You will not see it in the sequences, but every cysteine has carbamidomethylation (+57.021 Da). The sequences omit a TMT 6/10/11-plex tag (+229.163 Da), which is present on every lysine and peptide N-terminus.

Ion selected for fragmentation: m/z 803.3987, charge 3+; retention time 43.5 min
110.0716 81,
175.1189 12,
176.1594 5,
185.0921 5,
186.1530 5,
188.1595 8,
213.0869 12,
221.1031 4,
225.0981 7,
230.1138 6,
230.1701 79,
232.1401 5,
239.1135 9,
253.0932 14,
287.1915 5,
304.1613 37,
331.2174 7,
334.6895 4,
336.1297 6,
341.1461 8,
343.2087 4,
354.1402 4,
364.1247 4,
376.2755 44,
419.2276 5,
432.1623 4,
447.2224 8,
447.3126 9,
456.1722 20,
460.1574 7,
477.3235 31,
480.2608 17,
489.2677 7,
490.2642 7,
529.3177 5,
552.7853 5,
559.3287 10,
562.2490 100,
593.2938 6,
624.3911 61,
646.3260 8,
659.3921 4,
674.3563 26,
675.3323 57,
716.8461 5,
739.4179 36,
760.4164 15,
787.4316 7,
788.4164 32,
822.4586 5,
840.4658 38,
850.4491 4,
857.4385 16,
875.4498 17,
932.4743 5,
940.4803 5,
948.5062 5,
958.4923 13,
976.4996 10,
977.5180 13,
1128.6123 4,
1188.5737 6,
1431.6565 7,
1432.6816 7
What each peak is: 110.07 imm. H, 185.09 int(PD-CO), 213.09 int(PD), 221.10 int(HT-H2O), 225.10 int(DH-CO), 230.17 cleaved tag, 239.11 int(HT), 253.09 int(DH), 287.19 b1+, 336.13 int(DHT-H2O), 341.15 int(PDQ), 354.14 int(DHT), 376.28 y1+, 419.23 a2+, 447.22 b2+, 456.17 int(PDQD), 477.32 y2+, 480.26 y6-H2O++, 489.27 y6++, 562.25 b3+, 624.39 y3+, 675.33 b4+, 716.85 y10++, 739.42 y4+, 760.42 a5+, 788.42 b5+, 822.46 y5-H2O+, 840.47 y5+, 857.44 b6-H2O+, 875.45 b6+, 948.51 a7+, 958.49 b7-H2O+, 976.50 b7+, 977.52 y6+, 1188.57 b9+, 1431.66 b11+, 1432.68 y10+
Peptide candidates:
#1 GCDLISTPDQDHTDFTK	99%
Formula: C97[13C]8H164N24[15N]2O36S
Theoretical neutral mass: 2407.1731 Da
Precursor mass error: +0.5 ppm
From protein: Thiamine pyrophosphokinase 1 (Tpk1, Q9R0M5)
Organism: Mus musculus
Observed mass: 2407.174 Da
Stretches of unproven order: P8-D9, Q10-D11

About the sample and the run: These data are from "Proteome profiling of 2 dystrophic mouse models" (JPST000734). Sample organism: Mus musculus. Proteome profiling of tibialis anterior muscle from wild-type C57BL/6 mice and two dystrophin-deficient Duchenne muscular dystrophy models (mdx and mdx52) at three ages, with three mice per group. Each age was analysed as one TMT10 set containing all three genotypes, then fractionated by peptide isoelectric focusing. The sample: strain: C57BL/6 background; material: tibialis anterior muscle; health: mixed: healthy and Duchenne muscular dystrophy models; time: 16 weeks of age; multiplexed genotypes: wild type, mdx, mdx52 (3 mice each); fraction: IEF fraction 17. Digestion of the proteins employed trypsin. Run on Q Exactive, fragmented with HCD.